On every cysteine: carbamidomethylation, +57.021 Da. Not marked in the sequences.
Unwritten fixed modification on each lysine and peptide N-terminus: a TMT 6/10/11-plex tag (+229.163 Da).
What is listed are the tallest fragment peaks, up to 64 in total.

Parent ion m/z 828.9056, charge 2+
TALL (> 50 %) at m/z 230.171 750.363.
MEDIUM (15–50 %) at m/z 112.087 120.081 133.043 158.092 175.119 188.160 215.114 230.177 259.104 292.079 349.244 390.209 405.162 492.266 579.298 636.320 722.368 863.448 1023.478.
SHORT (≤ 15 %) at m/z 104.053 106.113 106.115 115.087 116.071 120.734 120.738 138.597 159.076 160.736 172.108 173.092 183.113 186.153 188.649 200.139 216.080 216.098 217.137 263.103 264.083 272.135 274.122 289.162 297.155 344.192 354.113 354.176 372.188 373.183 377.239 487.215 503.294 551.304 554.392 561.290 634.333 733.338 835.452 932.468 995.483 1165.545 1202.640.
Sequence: FDSGNLCMITGGR, confident
PTMs: only the fixed ones; Chemical formula: C66[13C]4H114N19[15N]O22S2; Calculated mass: 1655.7963 Da; Mass error: +0.2 ppm; Cleavages seen: 11 of 12; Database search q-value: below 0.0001; Taxon: Drosophila melanogaster; Order taken from the database: none
Peaks accounted for: 175.119 [y1+] | 289.162 [y3+] | 390.209 [y4+] | 503.294 [y5+] | 634.333 [y6+] | 1165.545 [y11+] | 377.239 [b1+] | 492.266 [b2+] | 579.298 [b3+] | 636.320 [b4+] | 750.363 [b5+] | 863.448 [b6+] | 1023.478 [b7+] | 158.092 [y1-NH3+] | 215.114 [y2-NH3+] | 272.135 [y3-NH3+] | 373.183 [y4-NH3+] | 561.290 [b3-H2O+] | 733.338 [b5-NH3+] | 349.244 [a1+] | 551.304 [a3+] | 722.368 [a5+] | 835.452 [a6+] | 995.483 [a7+] | 159.076 [internal TG] | 216.098 [internal TGG] | 259.104 [internal SGN] | 264.083 [internal CM-CO] | 274.122 [internal LC] | 292.079 [internal CM] | 372.188 [internal SGNL] | 405.162 [internal LCM] | 104.053 [Imm-M] | 112.087 [Imm-R-NH3] | 120.081 [Imm-F] | 133.043 [Imm-C(cam)] | 230.171 [tag ion]

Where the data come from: In terms of species, the sample is from Drosophila melanogaster. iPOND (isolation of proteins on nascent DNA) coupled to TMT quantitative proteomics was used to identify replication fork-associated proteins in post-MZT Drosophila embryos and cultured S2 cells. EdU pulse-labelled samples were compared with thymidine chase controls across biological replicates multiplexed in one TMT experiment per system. Experimental condition: material: whole embryos; time: 3-5 h after egg laying (post-MZT); extract: iPOND streptavidin pull-down of EdU-labelled nascent chromatin; multiplexed conditions: EdU pulse and thymidine chase replicates. Digestion of the proteins employed trypsin. The technique used to fragment the peptides was HCD.